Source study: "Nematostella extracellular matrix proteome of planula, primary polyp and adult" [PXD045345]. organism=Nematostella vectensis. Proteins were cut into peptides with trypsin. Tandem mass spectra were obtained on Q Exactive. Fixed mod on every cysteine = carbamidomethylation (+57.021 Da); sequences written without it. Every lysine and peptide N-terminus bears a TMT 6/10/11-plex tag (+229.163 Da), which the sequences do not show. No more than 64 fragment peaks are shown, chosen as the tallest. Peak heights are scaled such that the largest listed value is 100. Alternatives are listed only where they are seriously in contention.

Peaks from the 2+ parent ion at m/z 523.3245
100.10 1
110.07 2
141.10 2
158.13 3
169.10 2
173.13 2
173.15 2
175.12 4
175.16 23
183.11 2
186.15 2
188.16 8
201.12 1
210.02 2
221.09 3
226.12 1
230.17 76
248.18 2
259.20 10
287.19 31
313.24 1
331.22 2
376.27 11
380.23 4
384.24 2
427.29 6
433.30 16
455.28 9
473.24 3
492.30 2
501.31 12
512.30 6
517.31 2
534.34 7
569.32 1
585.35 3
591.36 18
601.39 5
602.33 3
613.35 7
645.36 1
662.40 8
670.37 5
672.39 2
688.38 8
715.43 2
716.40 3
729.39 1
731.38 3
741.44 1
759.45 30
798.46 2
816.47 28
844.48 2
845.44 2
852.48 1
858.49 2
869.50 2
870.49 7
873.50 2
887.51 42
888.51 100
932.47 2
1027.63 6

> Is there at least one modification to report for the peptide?
None.

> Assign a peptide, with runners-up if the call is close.
GPAGTGK
Posterior probability: 0.99

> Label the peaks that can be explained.
m/z 376.27: y_1
m/z 433.30: y_2
m/z 534.34: y_3
m/z 591.36: y_4
m/z 662.40: y_5
m/z 759.45: y_6
m/z 380.23: y_6++
m/z 287.19: b_1
m/z 384.24: b_2
m/z 455.28: b_3
m/z 512.30: b_4
m/z 613.35: b_5
m/z 670.37: b_6
m/z 741.44: y_6-H2O
m/z 259.20: a_1
m/z 427.29: a_3
m/z 585.35: a_5
m/z 226.12: int PAG
m/z 230.17: cleaved tag

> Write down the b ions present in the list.
b1, b2, b3, b4, b5 and b6.